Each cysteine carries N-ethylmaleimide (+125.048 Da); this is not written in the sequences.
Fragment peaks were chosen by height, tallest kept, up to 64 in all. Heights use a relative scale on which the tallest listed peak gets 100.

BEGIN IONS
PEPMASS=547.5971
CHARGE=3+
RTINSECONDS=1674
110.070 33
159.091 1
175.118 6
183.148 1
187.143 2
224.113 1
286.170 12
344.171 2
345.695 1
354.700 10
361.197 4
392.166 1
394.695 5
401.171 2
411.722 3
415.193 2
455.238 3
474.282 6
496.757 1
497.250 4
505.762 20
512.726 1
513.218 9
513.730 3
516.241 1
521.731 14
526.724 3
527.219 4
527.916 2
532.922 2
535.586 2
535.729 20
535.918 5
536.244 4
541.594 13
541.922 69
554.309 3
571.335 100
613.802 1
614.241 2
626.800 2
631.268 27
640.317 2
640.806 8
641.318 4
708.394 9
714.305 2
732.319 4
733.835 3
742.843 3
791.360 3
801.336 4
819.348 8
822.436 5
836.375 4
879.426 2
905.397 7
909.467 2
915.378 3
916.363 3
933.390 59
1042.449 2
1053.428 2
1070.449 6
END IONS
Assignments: 571.335 -> y(4), 541.922 -> parent-17^3, 933.390 -> b(8), 110.070 -> Imm-H, 631.268 -> b(5), 505.762 -> y(8)^2, 535.729 -> b(9)^2, 541.594 -> parent-18^3, 286.170 -> y(4)^2, 354.700 -> y(5)^2, 708.394 -> y(5), 819.348 -> b(7), 905.397 -> a(8), 1070.449 -> b(9), 474.282 -> y(3), 175.118 -> y(1), 822.436 -> y(6), 361.197 -> y(2), 801.336 -> b(7)-18, 527.219 -> b(9)-17^2, 497.250 -> y(8)-17^2, 732.319 -> b(6), 411.722 -> y(6)^2, 916.363 -> b(8)-17, 526.724 -> b(9)-18^2, 554.309 -> y(4)-17, 915.378 -> b(8)-18, 733.835 -> b(12)^2, 455.238 -> y(7)^2, 742.843 -> y(12)^2, 1053.428 -> b(9)-17, 415.193 -> b(3), 1042.449 -> a(9), 344.171 -> y(2)-17, 714.305 -> b(6)-18, 401.171 -> b(7)-18^2, 909.467 -> y(7), 614.241 -> b(5)-17, 516.241 -> b(4), 159.091 -> Imm-W, 496.757 -> y(8)-18^2, 613.802 -> y(10)^2
Top candidate: REETDTSNHPLWR, 99%
Modifications: none; Molecular formula: C69H105N23O24; Error: -0.5 ppm; Explained intensity: 86%; Residues the ladder does not order: none

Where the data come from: Species listed for the study: Yarrowia lipolytica and Rhodotorula toruloides. Sample details: strain: IFO0880; material: cells; method: label-free data-dependent acquisition, Orbitrap Fusion Lumos. The digesting enzyme was trypsin. Fragmentation was carried out by HCD.